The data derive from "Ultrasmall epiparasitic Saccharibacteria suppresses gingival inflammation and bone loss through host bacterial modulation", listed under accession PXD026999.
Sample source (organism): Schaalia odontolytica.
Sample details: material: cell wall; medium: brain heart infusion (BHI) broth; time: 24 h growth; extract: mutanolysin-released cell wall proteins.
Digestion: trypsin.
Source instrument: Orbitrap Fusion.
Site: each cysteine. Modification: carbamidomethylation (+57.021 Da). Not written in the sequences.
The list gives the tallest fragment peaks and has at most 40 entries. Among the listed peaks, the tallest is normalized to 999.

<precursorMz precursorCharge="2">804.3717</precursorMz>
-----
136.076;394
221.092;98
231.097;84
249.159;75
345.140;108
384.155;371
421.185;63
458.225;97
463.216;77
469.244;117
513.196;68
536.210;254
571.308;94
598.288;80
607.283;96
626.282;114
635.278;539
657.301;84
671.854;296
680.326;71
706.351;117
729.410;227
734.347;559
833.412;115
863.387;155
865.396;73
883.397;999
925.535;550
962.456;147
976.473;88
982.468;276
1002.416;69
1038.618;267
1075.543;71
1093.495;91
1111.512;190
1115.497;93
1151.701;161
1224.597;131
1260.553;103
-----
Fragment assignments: y_4 = 463.216, y_6 +GH = 657.301, y_8 +PE = 883.397, y_9 +V = 982.468, y_10 +E = 1111.512, y_11 +I = 1224.597, b_2 +YG = 221.092, b_3 +Y = 384.155, b_5 +IE = 626.282, b_11 = 1260.553, y_8-H2O = 865.396, y_10-H2O = 1093.495, a_5 = 598.288, int. PEGH = 421.185, int. PEGHD = 536.210, int. PEGHDV = 635.278, imm Y = 136.076
Proposed sequence: YGYIEVPEGHDVVM
Confidence in the match: 99%
Precursor mass error: -3.0 ppm
Share of listed intensity explained: 51%
Organism: Schaalia odontolytica
Specificity: one end was not made by the enzyme